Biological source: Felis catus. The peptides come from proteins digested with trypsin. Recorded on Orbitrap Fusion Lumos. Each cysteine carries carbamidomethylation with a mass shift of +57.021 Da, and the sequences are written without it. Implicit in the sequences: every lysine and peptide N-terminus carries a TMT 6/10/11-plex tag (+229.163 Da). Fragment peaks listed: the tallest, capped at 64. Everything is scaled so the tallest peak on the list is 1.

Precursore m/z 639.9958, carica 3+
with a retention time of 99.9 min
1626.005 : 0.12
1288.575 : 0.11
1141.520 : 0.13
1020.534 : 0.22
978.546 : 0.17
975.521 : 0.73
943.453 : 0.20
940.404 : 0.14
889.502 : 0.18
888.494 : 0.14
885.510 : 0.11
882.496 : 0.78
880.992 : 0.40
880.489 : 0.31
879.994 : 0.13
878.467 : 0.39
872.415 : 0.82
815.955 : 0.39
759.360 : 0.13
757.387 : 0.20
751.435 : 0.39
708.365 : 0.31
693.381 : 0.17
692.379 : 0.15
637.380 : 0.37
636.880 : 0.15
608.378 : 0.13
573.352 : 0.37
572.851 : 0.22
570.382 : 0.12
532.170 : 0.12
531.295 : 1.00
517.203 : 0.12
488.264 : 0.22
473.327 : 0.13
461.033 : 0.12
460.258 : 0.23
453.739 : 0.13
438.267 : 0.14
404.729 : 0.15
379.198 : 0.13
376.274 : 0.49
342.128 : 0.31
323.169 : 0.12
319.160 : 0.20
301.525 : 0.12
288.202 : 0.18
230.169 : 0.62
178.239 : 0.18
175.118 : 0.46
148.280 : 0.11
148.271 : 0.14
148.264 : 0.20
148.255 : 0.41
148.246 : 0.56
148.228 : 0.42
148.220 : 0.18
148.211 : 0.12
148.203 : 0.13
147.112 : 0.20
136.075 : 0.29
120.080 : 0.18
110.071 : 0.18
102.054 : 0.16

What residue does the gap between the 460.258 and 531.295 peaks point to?
For a gap of 71.037, the match is alanine (A), with residue mass 71.037.

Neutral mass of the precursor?
Multiplying (m/z − 1.00728) by 3 gives a neutral mass of 1916.966 Da.

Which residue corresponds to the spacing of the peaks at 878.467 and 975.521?
Between the peaks lies a gap of 97.054, matching proline (P), for which the residue mass is 97.053.

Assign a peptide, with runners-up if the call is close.
1) TEAPEDAPGIQELYR: 99%

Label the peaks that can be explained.
102.054 -> immonium E, 136.075 -> immonium Y, 175.118 -> y1, 230.169 -> cleaved tag, 342.128 -> PED internal, 460.258 -> b2, 488.264 -> y8(2+), 531.295 -> b3, 708.365 -> y5, 757.387 -> b5, 872.415 -> b6, 878.467 -> y7, 943.453 -> b7, 975.521 -> y8

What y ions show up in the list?
y1, y5, y7 and y8.

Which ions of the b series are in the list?
b2, b3, b5, b6 and b7.

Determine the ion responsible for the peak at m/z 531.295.
m/z 531.295 corresponds to b3, i.e. the first 3 residues (TEA), charge 1+.

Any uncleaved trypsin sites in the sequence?
The peptide contains none.